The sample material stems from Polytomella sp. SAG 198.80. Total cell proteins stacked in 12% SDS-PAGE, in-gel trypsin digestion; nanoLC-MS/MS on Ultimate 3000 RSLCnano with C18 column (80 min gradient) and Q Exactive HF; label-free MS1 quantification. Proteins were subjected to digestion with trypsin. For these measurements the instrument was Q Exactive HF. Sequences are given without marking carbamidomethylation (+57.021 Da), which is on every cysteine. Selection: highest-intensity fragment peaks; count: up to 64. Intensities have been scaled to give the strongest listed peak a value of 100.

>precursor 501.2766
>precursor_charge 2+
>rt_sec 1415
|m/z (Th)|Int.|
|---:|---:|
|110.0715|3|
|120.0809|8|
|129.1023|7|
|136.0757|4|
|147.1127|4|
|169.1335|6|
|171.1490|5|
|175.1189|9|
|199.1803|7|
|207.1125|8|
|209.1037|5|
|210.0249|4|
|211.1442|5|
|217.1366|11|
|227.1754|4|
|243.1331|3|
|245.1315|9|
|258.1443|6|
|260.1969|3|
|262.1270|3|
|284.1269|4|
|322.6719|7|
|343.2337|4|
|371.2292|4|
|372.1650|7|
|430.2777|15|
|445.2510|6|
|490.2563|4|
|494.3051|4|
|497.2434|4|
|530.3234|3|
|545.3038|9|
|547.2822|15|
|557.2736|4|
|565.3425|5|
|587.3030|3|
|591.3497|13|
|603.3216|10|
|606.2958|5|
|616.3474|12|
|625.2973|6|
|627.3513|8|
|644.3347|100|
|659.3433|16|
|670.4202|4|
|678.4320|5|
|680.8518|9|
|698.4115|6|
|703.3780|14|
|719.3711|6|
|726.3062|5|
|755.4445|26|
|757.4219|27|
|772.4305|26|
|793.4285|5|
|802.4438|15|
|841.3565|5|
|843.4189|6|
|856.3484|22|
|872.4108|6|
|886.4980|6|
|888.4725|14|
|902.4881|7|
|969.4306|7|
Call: LMLPGEVSR [0.99]
Modified residues: none
Theoretical neutral mass: 1000.5376 Da
Error: +1.1 ppm
Explained intensity: 30%
Backbone bonds with an ion: 5 of 8
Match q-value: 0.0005
Order not shown by the fragments: L1-M2, E6-S8
Fragment assignments:
- 175.12: y1+
- 490.26: y4+
- 547.28: y5+
- 644.33: y6+
- 322.67: y6++
- 757.42: y7+
- 245.13: b2+
- 217.14: a2+